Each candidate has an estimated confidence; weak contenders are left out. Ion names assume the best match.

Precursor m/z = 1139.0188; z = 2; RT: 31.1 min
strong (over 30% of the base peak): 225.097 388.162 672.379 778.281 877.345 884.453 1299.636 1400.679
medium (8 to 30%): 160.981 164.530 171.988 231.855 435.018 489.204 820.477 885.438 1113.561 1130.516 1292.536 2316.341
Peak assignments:
- 225.10: b2
- 388.16: b3
- 489.20: b4
- 672.38: y6
- 778.28: b6
- 877.35: b7
- 884.45: y8
- 1113.56: y10
- 1130.52: parent-17^2
- 1292.54: b10
- 1299.64: y11
- 1400.68: y12
Hits:
1. SHYTC(cam)EVTWQTPDGNQVVR | 99%
Mods: carbamidomethylation on C5; Chemical formula: C97H145N29O33S; Calculated mass: 2276.0280 Da; Mass error: -2.2 ppm; Backbone bonds with an ion: 10 of 18

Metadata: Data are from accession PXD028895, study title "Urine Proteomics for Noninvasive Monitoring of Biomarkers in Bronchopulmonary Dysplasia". Taxonomy: Homo sapiens. Experimental condition: material: urine; time: within 72 hours of birth; extract: MStern Blotting tryptic digest. Peptides were produced with trypsin as the protease. Fragmentation: HCD; instrument: Q Exactive.